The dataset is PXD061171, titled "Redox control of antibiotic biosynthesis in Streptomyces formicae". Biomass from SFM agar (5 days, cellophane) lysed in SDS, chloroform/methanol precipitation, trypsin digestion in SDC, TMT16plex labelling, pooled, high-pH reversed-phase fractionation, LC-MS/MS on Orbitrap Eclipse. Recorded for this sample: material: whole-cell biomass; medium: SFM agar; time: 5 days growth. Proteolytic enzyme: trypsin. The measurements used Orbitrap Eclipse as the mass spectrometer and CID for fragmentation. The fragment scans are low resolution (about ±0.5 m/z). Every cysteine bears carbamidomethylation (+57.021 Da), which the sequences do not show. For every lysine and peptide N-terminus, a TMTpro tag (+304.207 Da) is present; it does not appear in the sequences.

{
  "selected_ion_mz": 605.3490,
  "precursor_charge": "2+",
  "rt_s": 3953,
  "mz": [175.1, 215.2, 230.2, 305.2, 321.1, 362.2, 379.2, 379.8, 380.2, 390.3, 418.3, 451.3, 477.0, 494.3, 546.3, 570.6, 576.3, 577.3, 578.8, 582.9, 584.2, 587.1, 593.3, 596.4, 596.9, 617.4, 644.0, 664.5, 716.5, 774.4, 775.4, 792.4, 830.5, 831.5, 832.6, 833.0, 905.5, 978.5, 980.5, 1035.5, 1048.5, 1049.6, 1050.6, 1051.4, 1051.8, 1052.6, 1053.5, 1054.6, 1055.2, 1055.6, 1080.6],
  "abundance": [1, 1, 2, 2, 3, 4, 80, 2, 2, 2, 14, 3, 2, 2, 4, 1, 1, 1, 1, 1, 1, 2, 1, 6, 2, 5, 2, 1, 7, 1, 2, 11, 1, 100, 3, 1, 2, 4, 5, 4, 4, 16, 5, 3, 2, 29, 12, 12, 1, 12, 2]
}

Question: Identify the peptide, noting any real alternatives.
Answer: IQAVDFGR, 0.99

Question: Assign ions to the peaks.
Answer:
y1 175.1
y3-17 362.2
y3 379.2
a1 390.3
b1 418.3
b2 546.3
precursor-18^2+ 596.4
b3 617.4
b4 716.5
y7 792.4
b5 831.5
b5 M+1 832.6
b6 978.5
b7 1035.5

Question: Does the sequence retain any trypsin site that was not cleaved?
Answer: There are none.

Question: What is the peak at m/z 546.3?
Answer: The m/z 546.3 peak is b2, meaning the first 2 residues (IQ), charge 1+.

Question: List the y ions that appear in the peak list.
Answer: y1, y3 and y7.

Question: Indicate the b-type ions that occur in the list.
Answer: b1, b2, b3, b4, b5, b6 and b7.